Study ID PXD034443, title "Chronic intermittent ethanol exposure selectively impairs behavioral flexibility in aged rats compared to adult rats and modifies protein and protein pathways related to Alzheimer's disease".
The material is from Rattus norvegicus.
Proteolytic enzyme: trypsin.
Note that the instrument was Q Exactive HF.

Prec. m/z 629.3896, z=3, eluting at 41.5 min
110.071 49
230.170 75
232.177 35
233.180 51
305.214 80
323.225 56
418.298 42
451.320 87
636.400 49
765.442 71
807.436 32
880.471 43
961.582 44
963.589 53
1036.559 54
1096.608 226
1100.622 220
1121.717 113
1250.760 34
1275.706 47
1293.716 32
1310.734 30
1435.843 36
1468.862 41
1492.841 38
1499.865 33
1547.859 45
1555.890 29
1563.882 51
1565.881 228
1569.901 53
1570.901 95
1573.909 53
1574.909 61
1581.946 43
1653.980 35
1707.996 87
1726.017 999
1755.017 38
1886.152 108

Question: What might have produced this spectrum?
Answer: (tmtpro)-LK(tmtpro)GVDEGQK(tmtpro)
Est. probability: 0.99

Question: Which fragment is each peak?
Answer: intact tag (305.214); b1 (418.298); y1 (451.320); y3 (636.400); y4 (765.442); y5 (880.471); y7 (1036.559); b5 (1121.717); b6 (1250.760); b8 (1435.843); y8 (1468.862); precursor (1886.152)

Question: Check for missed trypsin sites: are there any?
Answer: 1 in total, after K2.

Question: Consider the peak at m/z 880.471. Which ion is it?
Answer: m/z 880.471 corresponds to y5, i.e. the last 5 residues (DEGQK), charge 1+.

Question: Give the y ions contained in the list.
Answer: y1, y3, y4, y5, y7 and y8.